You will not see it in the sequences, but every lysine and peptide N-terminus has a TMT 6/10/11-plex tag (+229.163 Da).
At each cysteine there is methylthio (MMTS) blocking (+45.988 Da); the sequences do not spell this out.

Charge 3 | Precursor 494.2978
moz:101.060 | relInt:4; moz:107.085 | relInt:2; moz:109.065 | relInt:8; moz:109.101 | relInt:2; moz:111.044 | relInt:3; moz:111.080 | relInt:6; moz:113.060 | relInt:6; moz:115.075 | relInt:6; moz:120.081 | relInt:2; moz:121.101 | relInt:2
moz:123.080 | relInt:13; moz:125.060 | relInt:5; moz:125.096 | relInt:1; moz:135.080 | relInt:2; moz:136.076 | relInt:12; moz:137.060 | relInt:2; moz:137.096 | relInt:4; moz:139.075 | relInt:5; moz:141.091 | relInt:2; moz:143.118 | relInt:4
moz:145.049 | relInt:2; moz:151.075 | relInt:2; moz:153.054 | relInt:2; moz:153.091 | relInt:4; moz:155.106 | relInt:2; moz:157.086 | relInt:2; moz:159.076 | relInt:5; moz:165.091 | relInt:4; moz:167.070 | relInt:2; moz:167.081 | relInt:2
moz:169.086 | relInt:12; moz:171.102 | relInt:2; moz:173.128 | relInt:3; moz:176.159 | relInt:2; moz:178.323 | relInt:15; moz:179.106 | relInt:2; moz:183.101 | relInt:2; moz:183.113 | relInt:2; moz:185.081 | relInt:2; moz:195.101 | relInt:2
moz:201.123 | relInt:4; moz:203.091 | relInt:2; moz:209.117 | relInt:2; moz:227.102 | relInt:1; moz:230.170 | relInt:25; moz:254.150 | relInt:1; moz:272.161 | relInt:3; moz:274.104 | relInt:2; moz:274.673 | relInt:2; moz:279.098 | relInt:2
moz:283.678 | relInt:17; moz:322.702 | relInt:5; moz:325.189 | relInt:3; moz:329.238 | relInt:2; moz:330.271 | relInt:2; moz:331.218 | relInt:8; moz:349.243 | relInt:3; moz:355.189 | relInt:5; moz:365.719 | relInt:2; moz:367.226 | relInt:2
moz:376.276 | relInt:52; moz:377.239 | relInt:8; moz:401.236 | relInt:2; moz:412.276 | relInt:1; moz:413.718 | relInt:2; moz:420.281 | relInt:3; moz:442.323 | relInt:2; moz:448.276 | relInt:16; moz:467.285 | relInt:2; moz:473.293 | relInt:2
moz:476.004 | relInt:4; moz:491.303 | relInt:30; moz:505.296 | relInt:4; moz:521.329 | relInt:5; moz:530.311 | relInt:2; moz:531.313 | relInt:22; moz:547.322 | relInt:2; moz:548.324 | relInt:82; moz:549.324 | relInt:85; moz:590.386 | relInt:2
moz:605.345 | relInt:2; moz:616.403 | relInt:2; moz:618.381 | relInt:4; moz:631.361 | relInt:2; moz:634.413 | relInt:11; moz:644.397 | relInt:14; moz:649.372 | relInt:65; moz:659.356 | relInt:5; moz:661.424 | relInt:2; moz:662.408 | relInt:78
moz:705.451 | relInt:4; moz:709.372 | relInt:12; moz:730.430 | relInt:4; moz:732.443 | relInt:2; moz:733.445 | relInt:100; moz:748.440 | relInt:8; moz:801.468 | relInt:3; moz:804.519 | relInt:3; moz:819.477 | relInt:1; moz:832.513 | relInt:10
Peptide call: FATIAVTGDK
ID confidence: very high
Could also be: none
Modifications: only the fixed ones
Chemical formula: C62[13C]8H115N13[15N]2O19
Precursor error: +0.9 ppm
Backbone bonds with an ion: 9 of 9
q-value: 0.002
Peak assignments:
376.28,y1 +K
491.30,y2 +D
548.32,y3 +G
649.37,y4 +T
325.19,y4++
748.44,y5 +V
819.48,y6 +A
377.24,b1 +F
448.28,b2 +A
549.32,b3 +T
662.41,b4 +I
733.45,b5 +A
832.51,b6 +V
473.29,y2-H2O
530.31,y3-H2O
631.36,y4-H2O
730.43,y5-H2O
365.72,y5-H2O++
801.47,y6-H2O
401.24,y6-H2O++
531.31,b3-H2O
644.40,b4-H2O
349.24,a1
420.28,a2
521.33,a3
634.41,a4
705.45,a5
804.52,a6
159.08,int. TG
173.13,int. VT-CO
183.11,int. VT-H2O
201.12,int. VT
254.15,int. AVT-H2O
272.16,int. AVT
274.10,int. TGD
120.08,imm(F)
230.17,cleaved tag

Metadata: Species sampled: Mus musculus. The sample: strain: C57BL/6J; material: quadriceps muscle; extract: TiO2 phosphopeptide enrichment (acetyl-lysine flow-through); sex: male; mixed groups: young, aged, aged + Corylin, pooled reference. For digestion, trypsin was used. Instrument: Orbitrap Fusion Lumos.